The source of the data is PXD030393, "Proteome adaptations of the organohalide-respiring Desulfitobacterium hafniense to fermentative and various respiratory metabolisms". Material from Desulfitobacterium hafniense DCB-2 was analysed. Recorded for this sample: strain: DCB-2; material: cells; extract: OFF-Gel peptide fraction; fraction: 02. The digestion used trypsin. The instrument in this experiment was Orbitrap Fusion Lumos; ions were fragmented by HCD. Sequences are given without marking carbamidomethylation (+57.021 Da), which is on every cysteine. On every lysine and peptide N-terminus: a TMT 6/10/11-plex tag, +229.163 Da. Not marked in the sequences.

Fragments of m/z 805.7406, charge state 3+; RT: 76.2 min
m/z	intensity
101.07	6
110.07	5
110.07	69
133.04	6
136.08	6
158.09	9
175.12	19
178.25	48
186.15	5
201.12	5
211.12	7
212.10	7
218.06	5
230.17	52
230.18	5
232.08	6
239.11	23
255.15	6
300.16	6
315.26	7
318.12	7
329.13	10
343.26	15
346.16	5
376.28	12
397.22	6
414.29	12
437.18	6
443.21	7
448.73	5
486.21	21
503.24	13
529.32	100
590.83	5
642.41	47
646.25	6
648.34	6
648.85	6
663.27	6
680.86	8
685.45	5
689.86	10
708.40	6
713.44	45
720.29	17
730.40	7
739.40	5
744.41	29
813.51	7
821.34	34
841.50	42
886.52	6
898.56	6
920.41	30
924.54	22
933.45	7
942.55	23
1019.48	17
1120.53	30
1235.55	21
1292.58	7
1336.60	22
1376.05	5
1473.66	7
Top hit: IADIAQTHTDTVVTGCPACR
Probability: 99%
Molecular formula: C97[13C]4H168N29[15N]O34S2; Calculated mass: 2414.1885 Da; Precursor error: +4.7 ppm; Explained intensity: 80%; Cleavages seen: 17 of 19; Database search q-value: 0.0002; Source protein: Glycolate oxidase iron-sulfur subunit (Dhaf_4517, B8FWM0); Location: 376-395; Order not shown by the fragments: P17-C19
Fragment assignments:
m/z 101.07: imm. Q
m/z 110.07: imm. H
m/z 133.04: imm. C(cam)
m/z 158.09: y1-NH3
m/z 175.12: y1
m/z 201.12: internal-TV
m/z 211.12: internal-TH-CO
m/z 218.06: internal-GC
m/z 230.17: tag ion
m/z 232.08: internal-AC
m/z 239.11: internal-TH
m/z 300.16: internal-ADI
m/z 315.26: a1
m/z 318.12: y2-NH3
m/z 329.13: internal-CPA
m/z 343.26: b1
m/z 414.29: b2
m/z 486.21: y4-NH3
m/z 503.24: y4
m/z 529.32: b3
m/z 590.83: b9²⁺
m/z 642.41: b4
m/z 646.25: y5-NH3
m/z 648.34: b10²⁺
m/z 648.85: b10²⁺ M+1
m/z 663.27: y5
m/z 685.45: a5
m/z 689.86: b11-H2O²⁺
m/z 713.44: b5
m/z 720.29: y6
m/z 739.40: b12-H2O²⁺
m/z 813.51: a6
m/z 821.34: y7
m/z 841.50: b6
m/z 920.41: y8
m/z 924.54: b7-H2O
m/z 942.55: b7
m/z 1019.48: y9
m/z 1120.53: y10
m/z 1235.55: y11
m/z 1336.60: y12
m/z 1473.66: y13